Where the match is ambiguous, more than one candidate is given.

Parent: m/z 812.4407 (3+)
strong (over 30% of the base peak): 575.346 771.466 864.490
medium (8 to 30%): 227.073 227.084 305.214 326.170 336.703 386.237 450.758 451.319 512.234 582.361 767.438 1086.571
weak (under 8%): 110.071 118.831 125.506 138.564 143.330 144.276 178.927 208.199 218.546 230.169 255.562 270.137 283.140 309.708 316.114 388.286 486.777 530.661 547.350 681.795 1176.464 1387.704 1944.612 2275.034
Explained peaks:
451.319 y1 +K[TMTpro]
582.361 y2 +M
767.438 y4 +GQ
864.490 y5 +P
575.346 b4
771.466 b6 +PV
1086.571 b9 +EAD
1387.704 b12 +VSD
547.350 a4
283.140 internal PGQ
316.114 internal EAD
326.170 internal PVE
512.234 internal PVEAD
305.214 whole tag
Putative peptide: [TMTpro]-AAGAPVEADVSDLAPGQMK[TMTpro]
Posterior probability: 0.90
Also possible: nothing close
Monoisotopic mass: 2434.3023 Da; Explained intensity: 67%; Cleavages seen: 8 of 18; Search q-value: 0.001

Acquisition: Digestion: trypsin. Instrument for these spectra: Orbitrap Exploris 480. Where isotope peaks gave a fragment's charge, it was converted to its singly charged m/z.